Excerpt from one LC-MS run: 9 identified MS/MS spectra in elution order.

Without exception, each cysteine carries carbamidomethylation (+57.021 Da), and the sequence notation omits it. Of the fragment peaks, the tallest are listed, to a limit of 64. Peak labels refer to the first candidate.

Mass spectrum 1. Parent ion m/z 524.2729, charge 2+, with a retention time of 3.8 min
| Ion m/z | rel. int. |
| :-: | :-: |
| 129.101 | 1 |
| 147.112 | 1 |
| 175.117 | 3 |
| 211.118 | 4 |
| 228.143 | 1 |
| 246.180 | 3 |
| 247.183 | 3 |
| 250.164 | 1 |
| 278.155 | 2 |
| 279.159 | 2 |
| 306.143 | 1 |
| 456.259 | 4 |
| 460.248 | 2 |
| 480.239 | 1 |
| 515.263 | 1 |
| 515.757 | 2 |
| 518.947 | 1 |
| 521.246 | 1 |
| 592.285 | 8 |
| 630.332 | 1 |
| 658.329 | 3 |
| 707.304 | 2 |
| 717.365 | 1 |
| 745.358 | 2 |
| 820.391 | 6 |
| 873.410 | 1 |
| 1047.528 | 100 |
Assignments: 175.117 y1+ +R, 521.246 y4+ +MSQ, 592.285 y5+ +A, 707.304 y6+ +D, 820.391 y7+ +L, 228.143 b2+ +AR, 456.259 b4+ +LD, 658.329 b6+ +AM, 745.358 b7+ +S, 873.410 b8+ +Q, 480.239 y8-NH3++, 211.118 b2-NH3+, 630.332 a6+, 717.365 a7+, 515.263 prec-H2O++, 515.757 prec-NH3++, 1047.528 prec+
Matches:
  ARLDAMSQR (confident)

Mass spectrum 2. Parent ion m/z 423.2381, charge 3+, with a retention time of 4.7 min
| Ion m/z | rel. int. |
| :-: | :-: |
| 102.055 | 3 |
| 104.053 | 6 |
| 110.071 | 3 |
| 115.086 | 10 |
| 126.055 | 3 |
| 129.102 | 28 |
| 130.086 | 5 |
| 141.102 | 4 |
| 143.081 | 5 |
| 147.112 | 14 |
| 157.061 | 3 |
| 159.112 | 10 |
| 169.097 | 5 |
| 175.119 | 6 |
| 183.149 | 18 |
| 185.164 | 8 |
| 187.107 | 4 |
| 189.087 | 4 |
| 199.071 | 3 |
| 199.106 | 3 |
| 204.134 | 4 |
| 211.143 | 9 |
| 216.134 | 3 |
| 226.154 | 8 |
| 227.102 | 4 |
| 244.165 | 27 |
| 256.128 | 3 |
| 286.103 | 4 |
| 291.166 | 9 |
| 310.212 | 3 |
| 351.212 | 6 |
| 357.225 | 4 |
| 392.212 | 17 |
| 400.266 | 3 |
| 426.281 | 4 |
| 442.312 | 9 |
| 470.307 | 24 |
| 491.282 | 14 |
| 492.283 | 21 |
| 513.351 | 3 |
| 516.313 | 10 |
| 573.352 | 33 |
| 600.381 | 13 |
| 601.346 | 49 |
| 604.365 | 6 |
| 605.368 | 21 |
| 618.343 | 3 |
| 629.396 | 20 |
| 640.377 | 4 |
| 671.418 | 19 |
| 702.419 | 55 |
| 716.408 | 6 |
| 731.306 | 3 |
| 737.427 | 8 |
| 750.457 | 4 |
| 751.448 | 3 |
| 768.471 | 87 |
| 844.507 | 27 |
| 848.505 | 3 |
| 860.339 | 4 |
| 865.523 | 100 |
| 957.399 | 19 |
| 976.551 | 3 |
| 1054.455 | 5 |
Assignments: 147.112 y1+ +K, 244.165 y2+ +P, 400.266 y3+ +R, 513.351 y4+ +I, 600.381 y5+ +S, 671.418 y6+ +A, 768.471 y7+ +P, 865.523 y8+ +P, 187.107 b2+ +VS, 129.102 y1-H2O+, 130.086 y1-NH3+, 226.154 y2-H2O+, 750.457 y7-H2O+, 751.448 y7-NH3+, 976.551 y9-H2O+, 169.097 b2-H2O+, 256.128 b3-H2O+, 159.112 a2+, 357.225 internal SIR, 102.055 imm E
Matches:
  VSSEPPASIRPK (confident)

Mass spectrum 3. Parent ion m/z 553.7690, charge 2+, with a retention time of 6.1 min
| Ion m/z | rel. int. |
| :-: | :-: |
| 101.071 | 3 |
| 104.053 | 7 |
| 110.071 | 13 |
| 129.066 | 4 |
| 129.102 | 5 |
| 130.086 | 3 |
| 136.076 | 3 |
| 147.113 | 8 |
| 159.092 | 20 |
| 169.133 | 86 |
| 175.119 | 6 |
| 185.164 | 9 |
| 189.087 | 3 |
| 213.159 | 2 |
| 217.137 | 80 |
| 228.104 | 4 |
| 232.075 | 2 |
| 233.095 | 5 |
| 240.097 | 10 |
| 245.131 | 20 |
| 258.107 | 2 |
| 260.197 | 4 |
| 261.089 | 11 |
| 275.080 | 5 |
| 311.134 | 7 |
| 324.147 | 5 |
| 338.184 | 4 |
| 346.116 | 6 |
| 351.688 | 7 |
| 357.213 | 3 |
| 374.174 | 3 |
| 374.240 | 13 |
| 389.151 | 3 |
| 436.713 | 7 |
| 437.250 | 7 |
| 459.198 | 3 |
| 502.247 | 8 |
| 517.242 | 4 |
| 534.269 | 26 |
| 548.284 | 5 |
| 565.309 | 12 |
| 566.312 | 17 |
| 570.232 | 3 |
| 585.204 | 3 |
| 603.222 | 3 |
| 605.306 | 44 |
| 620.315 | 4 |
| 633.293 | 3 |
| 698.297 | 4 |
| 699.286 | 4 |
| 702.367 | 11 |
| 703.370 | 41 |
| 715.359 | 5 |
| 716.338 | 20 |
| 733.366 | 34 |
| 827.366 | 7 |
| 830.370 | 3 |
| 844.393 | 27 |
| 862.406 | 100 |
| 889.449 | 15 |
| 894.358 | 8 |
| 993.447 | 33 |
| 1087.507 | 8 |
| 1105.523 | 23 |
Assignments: 147.113 y1+ +K, 260.197 y2+ +I, 374.240 y3+ +N, 534.269 y4+ +C, 605.306 y5+ +A, 733.366 y6+ +Q, 862.406 y7+ +E, 993.447 y8+ +M, 245.131 b2+ +LM, 374.174 b3+ +E, 129.102 y1-H2O+, 130.086 y1-NH3+, 357.213 y3-NH3+, 517.242 y4-NH3+, 716.338 y6-NH3+, 844.393 y7-H2O+, 217.137 a2+, 232.075 internal AC, 233.095 internal ME-CO, 240.097 internal EQ-H2O, 258.107 internal EQ, 261.089 internal ME, 275.080 internal CN, 346.116 internal ACN, 389.151 internal MEQ, 459.198 internal ACNI, 101.071 imm Q, 104.053 imm M
Matches:
  LMEQACNIK (confident)

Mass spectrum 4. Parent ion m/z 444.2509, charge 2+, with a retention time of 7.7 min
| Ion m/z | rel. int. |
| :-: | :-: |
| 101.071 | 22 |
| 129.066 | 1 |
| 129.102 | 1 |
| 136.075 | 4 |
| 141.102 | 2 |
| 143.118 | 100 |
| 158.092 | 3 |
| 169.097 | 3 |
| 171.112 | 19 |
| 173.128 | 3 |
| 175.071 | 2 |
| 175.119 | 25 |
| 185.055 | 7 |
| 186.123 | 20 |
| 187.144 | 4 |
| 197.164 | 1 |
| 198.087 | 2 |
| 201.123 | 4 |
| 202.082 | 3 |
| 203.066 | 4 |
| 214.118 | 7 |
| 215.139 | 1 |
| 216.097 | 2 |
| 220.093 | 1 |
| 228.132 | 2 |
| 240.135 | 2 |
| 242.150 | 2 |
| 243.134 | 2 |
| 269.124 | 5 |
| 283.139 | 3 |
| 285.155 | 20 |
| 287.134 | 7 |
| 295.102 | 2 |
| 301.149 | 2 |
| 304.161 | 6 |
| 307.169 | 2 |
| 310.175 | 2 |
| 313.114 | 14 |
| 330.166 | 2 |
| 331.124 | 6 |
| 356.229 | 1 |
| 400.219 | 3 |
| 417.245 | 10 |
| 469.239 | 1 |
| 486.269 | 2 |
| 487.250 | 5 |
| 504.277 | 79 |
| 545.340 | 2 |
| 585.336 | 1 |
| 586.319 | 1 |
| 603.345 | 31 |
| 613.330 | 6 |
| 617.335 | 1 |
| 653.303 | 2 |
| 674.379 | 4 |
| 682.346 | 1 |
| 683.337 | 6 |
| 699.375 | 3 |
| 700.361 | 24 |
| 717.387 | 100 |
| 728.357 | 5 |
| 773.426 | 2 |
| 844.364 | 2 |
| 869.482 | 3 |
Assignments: 175.119 y1+ +R, 504.277 y4+ +EIS, 603.345 y5+ +V, 717.387 y6+ +N, 171.112 b2+ +IG, 285.155 b3+ +N, 158.092 y1-NH3+, 486.269 y4-H2O+, 487.250 y4-NH3+, 585.336 y5-H2O+, 586.319 y5-NH3+, 699.375 y6-H2O+, 700.361 y6-NH3+, 143.118 a2+, 173.128 internal IS-CO, 186.123 internal NV-CO, 201.123 internal IS, 214.118 internal NV, 215.139 internal EI-CO, 243.134 internal EI, 330.166 internal EIS
Matches:
  IGNVEISR (probable)

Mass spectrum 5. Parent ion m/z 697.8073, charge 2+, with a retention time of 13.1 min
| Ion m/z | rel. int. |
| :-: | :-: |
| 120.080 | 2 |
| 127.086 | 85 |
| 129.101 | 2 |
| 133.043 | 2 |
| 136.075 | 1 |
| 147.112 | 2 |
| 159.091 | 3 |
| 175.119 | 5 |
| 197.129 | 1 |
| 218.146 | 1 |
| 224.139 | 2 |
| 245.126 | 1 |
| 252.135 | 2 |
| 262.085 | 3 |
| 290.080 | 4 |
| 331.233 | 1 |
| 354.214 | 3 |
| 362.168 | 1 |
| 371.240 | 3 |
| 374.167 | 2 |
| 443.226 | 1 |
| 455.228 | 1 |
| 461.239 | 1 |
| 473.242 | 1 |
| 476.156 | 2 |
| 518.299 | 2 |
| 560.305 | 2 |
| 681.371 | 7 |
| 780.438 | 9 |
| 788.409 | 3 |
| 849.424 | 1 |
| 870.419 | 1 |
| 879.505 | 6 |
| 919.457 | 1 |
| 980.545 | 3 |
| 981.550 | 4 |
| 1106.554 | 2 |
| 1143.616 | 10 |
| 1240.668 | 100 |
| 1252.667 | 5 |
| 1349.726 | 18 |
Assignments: 147.112 y1+ +K, 218.146 y2+ +A, 331.233 y3+ +L, 560.305 y5+ +ND, 788.409 y7+ +DL, 919.457 y8+ +M, 290.080 b2+ +CE, 476.156 b3+ +W, 129.101 y1-H2O+, 133.043 a1+, 262.085 a2+, 159.091 imm W
Matches:
  CEWMDLNDLAK (probable)

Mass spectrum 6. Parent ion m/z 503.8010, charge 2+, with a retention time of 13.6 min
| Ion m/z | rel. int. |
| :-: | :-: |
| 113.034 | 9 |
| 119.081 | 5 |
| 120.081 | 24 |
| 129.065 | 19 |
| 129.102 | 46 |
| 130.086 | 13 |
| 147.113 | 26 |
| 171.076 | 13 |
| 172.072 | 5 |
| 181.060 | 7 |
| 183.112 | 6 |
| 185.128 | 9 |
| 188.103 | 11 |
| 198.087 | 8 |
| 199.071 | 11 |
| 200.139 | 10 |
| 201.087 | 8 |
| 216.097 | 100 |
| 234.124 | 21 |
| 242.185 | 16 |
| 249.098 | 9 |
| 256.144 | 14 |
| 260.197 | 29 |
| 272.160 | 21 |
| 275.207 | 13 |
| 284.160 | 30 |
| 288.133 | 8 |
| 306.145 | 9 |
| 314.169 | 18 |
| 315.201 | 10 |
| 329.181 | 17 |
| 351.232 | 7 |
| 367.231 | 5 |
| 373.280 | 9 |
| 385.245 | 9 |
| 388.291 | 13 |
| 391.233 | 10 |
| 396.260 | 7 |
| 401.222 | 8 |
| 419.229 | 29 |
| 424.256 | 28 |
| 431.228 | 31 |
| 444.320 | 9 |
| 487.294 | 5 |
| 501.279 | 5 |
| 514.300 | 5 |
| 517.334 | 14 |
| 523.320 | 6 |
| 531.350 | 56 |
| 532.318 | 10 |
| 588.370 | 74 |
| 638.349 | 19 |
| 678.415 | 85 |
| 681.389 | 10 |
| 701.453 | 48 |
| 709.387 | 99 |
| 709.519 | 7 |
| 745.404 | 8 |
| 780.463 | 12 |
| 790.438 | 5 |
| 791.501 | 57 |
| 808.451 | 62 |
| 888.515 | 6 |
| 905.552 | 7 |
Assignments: 147.113 y1+ +K, 260.197 y2+ +I, 373.280 y3+ +L, 444.320 y4+ +A, 531.350 y5+ +S, 678.415 y6+ +F, 791.501 y7+ +L, 905.552 y8+ +N, 216.097 b2+ +TN, 329.181 b3+ +L, 129.102 y1-H2O+, 130.086 y1-NH3+, 242.185 y2-H2O+, 888.515 y8-NH3+, 198.087 b2-H2O+, 199.071 b2-NH3+, 188.103 a2+, 272.160 internal SAL, 288.133 internal FSA-H2O, 306.145 internal FSA, 385.245 internal SALI, 419.229 internal LFSA, 120.081 imm F
Matches:
  TNLFSALIK (confident)

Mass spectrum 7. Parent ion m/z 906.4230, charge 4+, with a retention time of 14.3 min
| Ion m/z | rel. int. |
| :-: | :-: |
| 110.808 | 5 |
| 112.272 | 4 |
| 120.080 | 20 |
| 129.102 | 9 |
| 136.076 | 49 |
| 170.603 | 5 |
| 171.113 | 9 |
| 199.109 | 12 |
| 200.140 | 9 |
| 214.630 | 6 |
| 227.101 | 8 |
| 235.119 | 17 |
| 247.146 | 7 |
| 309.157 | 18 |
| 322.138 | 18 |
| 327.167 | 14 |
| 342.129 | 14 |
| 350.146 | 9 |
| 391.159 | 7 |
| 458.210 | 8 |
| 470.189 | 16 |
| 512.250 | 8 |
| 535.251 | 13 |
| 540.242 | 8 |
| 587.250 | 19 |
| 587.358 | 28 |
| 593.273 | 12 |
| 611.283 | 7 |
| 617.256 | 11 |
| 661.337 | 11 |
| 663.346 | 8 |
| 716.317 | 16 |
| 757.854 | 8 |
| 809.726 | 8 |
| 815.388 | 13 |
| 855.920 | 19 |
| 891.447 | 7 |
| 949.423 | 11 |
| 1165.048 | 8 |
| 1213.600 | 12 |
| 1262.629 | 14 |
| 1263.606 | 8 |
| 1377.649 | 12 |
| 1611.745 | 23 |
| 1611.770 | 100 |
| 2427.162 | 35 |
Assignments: 535.251 y4+, 663.346 y5+ +K, 891.447 y7+ +EV, 1262.629 y10+ +LEE, 1377.649 y11+ +D, 757.854 y12++ +H, 1611.770 y13+ +P, 855.920 y14++ +V, 1165.048 y19++, 322.138 b3+ +TGY, 540.242 b5+ +FA, 611.283 b6+ +A, 129.102 y1-H2O+, 593.273 b6-H2O+, 512.250 a5+, 171.113 internal PT-CO, 199.109 internal PT, 227.101 internal EP, 235.119 internal PH, 309.157 internal PTQ-H2O, 327.167 internal PTQ, 342.129 internal PED, 350.146 internal PHD, 391.159 internal DQF, 470.189 internal PEDQ, 587.250 internal PTQME, 617.256 internal PEDQF, 716.317 internal PEDQFV, 120.080 imm F, 136.076 imm Y
Matches:
  TGYFAAPTQMEPEDQFVVPHDLEEEVKEQMK (probable)

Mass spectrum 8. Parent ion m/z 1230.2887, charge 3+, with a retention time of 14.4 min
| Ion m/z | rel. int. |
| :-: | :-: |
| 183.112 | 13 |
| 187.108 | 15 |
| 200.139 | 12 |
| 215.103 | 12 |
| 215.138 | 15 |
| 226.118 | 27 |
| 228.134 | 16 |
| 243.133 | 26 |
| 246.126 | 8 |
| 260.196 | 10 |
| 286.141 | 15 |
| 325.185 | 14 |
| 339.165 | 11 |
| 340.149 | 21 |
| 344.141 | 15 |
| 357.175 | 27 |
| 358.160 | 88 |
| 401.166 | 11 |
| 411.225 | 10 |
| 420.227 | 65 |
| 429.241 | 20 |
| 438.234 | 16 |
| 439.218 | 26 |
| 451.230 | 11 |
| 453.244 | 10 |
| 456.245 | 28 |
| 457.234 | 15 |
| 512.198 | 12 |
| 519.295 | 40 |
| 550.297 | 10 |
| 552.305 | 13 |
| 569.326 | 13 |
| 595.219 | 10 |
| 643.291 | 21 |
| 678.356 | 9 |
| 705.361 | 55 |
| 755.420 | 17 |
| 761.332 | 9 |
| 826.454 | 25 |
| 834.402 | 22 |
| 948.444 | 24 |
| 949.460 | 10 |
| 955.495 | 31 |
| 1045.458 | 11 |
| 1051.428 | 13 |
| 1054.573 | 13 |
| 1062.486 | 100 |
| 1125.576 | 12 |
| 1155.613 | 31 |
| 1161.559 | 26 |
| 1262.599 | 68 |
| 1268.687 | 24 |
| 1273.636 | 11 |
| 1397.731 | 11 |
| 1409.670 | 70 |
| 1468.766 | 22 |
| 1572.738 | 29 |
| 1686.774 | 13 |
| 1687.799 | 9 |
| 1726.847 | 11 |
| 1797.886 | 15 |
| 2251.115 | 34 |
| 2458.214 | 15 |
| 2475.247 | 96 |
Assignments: 755.420 y7+, 826.454 y8+ +A, 955.495 y9+ +E, 1054.573 y10+ +V, 1155.613 y11+ +T, 1268.687 y12+ +L, 1397.731 y13+ +E, 1468.766 y14+ +A, 1726.847 y16+ +EE, 1797.886 y17+ +A, 1125.576 y21++, 2475.247 y24+ +PGA, 1273.636 y25++ +A, 228.134 b2+ +QV, 357.175 b3+ +E, 456.245 b4+ +V, 569.326 b5+ +I, 2458.214 y24-NH3+, 339.165 b3-H2O+, 340.149 b3-NH3+, 438.234 b4-H2O+, 439.218 b4-NH3+, 552.305 b5-NH3+, 200.139 a2+, 226.118 internal APG, 325.185 internal PQV, 401.166 internal AEEA, 451.230 internal PGAPQ, 453.244 internal PQVQ, 550.297 internal PGAPQV
Matches:
  QVEVIVDTGAMAPGAPQVQAEEAELTVEAGHTATLR (probable)

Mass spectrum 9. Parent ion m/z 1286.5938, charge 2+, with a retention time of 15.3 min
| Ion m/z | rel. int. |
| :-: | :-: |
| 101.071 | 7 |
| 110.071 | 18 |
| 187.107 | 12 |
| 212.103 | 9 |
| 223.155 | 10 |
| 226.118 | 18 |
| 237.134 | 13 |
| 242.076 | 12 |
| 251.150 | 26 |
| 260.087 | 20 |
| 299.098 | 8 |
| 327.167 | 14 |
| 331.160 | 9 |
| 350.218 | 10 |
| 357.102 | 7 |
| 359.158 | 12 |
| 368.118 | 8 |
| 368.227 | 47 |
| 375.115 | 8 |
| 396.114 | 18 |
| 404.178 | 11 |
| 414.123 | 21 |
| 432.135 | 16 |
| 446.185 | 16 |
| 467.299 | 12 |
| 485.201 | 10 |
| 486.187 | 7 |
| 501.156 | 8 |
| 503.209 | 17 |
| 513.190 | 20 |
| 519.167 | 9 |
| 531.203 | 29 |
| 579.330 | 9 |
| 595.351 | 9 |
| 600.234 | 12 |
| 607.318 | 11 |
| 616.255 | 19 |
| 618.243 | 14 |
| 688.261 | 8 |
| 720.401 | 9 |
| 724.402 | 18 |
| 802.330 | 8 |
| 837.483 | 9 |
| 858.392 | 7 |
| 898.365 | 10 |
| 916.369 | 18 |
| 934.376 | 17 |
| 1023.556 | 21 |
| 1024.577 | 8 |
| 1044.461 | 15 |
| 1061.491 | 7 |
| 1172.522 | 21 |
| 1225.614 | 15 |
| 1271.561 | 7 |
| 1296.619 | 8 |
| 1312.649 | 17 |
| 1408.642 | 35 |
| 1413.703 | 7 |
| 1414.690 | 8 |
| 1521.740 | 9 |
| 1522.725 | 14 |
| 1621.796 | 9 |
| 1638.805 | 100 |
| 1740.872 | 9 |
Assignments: 368.227 y3+ +HLV, 467.299 y4+ +V, 595.351 y5+ +Q, 724.402 y6+ +E, 837.483 y7+ +L, 1023.556 y8+ +W, 1225.614 y10+ +SD, 1312.649 y11+ +S, 1413.703 y12+ +T, 1638.805 y14+ +PQ, 432.135 b5+, 531.203 b6+ +V, 618.243 b7+ +S, 934.376 b10+ +SQT, 350.218 y3-H2O+, 1621.796 y14-NH3+, 299.098 b4-H2O+, 414.123 b5-H2O+, 513.190 b6-H2O+, 600.234 b7-H2O+, 916.369 b10-H2O+, 503.209 a6+, 187.107 internal VS, 223.155 internal HL-CO, 226.118 internal PQ, 237.134 internal VH, 242.076 internal DGS-H2O, 251.150 internal HL, 260.087 internal DGS, 327.167 internal QTP, 359.158 internal GSDV, 375.115 internal DGSD, 404.178 internal SSQT, 616.255 internal PQTSSD, 101.071 imm Q, 110.071 imm H
Matches:
  GDGSDVSSQTPQTSSDWLEQVHLV (confident)

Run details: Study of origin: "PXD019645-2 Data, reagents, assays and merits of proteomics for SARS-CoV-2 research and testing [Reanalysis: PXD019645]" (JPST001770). Cell line proteomes, deep-scale with peptide fractionation; LC-MS/MS on an Orbitrap Fusion Lumos; reanalysed with MaxQuant. Proteins were subjected to digestion with trypsin. Mass spectrometer used: Orbitrap Fusion Lumos.